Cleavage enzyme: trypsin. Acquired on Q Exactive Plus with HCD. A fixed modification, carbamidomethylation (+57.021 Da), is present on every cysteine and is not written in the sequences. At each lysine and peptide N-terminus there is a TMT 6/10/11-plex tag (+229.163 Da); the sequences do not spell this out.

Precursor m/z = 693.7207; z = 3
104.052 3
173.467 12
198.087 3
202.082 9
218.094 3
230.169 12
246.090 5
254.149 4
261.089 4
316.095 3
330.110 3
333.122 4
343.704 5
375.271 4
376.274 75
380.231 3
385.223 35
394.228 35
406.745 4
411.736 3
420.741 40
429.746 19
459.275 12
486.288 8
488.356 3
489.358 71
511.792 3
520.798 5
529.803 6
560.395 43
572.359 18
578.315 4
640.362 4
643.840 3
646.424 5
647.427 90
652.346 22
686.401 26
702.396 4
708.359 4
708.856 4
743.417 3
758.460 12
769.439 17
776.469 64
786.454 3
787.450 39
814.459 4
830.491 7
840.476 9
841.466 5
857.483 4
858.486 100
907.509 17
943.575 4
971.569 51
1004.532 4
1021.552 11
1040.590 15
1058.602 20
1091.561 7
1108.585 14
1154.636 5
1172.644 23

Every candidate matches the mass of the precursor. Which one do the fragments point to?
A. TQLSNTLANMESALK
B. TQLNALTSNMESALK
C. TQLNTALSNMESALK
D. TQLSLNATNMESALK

Answer: C, TQLNTALSNMESALK.

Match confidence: almost certain
Fragment annotation:
m/z 376.274: y(1) +K
m/z 489.358: y(2) +L
m/z 560.395: y(3) +A
m/z 647.427: y(4) +S
m/z 776.469: y(5) +E
m/z 907.509: y(6) +M
m/z 1021.552: y(7) +N
m/z 1108.585: y(8) +S
m/z 459.275: b(2) +TQ
m/z 572.359: b(3) +L
m/z 686.401: b(4) +N
m/z 787.450: b(5) +T
m/z 858.486: b(6) +A
m/z 971.569: b(7) +L
m/z 1058.602: b(8) +S
m/z 1172.644: b(9) +N
m/z 758.460: y(5)-H2O
m/z 1004.532: y(7)-NH3
m/z 1091.561: y(8)-NH3
m/z 769.439: b(5)-H2O
m/z 840.476: b(6)-H2O
m/z 841.466: b(6)-NH3
m/z 1040.590: b(8)-H2O
m/z 1154.636: b(9)-H2O
m/z 830.491: a(6)
m/z 943.575: a(7)
m/z 202.082: int(SN)
m/z 218.094: int(NM-CO)
m/z 246.090: int(NM)
m/z 261.089: int(ME)
m/z 333.122: int(SNM)
m/z 104.052: M immonium
m/z 230.169: tag ion